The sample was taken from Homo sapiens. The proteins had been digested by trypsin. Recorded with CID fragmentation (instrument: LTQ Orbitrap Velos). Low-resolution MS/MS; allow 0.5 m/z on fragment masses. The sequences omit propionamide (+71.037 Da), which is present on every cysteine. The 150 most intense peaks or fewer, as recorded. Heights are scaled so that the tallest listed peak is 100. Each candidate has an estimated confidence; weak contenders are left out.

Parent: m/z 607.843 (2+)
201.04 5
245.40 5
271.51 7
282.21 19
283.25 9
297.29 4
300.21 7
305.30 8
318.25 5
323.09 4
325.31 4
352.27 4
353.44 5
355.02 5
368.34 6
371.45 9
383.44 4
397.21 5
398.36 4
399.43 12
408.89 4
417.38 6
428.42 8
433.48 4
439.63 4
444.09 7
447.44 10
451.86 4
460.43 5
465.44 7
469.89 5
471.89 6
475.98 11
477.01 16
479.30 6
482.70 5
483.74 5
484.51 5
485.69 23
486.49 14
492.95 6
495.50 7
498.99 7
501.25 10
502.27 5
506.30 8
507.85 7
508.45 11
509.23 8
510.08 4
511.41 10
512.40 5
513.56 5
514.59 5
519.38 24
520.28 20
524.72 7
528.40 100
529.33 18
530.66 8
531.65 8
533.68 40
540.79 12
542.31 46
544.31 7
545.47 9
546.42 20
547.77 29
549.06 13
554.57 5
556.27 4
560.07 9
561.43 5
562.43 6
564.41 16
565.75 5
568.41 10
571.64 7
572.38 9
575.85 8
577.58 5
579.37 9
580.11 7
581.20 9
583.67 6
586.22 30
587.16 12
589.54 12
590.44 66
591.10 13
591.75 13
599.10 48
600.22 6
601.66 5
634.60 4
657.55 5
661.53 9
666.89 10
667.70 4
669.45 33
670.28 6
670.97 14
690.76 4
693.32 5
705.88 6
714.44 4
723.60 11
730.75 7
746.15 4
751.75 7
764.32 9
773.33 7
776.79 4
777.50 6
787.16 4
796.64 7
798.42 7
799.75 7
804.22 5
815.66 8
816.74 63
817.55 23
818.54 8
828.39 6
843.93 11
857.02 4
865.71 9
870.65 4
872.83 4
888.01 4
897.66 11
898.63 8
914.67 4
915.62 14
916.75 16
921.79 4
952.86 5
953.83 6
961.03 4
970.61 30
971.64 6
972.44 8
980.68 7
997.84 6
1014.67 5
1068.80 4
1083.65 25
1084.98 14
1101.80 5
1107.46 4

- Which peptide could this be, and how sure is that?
  LSVVFGEHTLL
Conf.: 99%
Other contenders: n/a

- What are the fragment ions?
  282.21	b3-H2O+
300.21	b3+
371.45	a4+
399.43	b4+
528.40	b5-H2O+
529.33	b5-H2O+ isotope
542.31	b10++ or y10-H2O++
546.42	b5+
599.10	prec-H2O++
669.45	y6+
670.28	y6+ isotope
714.44	b7-H2O+
816.74	y7+
817.55	y7+ isotope
915.62	y8+
970.61	b9+
971.64	b9+ isotope
1014.67	y9+
1083.65	b10+

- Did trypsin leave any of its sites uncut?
  There are none.

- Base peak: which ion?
  The peak at m/z 528.40 comes from b5-H2O+, that is, the first 5 residues (LSVVF), charge 1+ after loss of water.